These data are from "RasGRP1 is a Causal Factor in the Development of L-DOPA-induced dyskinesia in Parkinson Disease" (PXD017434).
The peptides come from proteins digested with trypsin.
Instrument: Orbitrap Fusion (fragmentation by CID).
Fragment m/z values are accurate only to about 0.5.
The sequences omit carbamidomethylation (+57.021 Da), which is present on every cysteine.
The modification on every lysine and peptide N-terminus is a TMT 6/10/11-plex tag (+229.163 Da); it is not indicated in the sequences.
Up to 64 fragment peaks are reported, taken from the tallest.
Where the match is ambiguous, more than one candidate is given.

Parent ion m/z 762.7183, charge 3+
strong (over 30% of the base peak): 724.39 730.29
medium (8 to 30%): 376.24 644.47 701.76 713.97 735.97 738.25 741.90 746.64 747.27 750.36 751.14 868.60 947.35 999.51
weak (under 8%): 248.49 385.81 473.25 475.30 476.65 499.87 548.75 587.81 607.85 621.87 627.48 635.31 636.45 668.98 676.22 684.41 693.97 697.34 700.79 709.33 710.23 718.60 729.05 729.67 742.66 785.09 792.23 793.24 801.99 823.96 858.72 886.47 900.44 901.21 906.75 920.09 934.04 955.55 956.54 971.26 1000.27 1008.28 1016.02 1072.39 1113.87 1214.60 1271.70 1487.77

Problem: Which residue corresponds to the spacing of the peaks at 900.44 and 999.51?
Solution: A difference of 99.07 is observed; it matches valine (V), residue mass 99.07.

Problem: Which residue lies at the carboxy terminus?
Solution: Lysine, written K.

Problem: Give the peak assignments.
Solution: 376.24 y1 +K, 475.30 y2 +V, 868.60 y5 +S[+79.9663]PE, 1072.39 y7 +GF, 644.47 y9²⁺ +NT, 693.97 y10²⁺ +V, 801.99 y12²⁺ +SE, 900.44 b7, 999.51 b8 +V, 1214.60 b10 +NT, 607.85 b10²⁺, 1271.70 b11 +G, 636.45 b11²⁺, 385.81 y5-H3PO4²⁺, 635.31 y9-H2O²⁺, 709.33 y11-H3PO4²⁺, 1487.77 b13-H3PO4, 947.35 b16-H2O²⁺ or b16-NH3²⁺, 730.29 parent-H3PO4³⁺

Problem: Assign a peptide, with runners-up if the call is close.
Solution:
1) NSGPVSEVNTGFS[+79.9663]PEVK (99%)

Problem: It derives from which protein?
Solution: Serine/arginine repetitive matrix protein 2 (Srrm2, Q8BTI8), residues 1293 to 1309.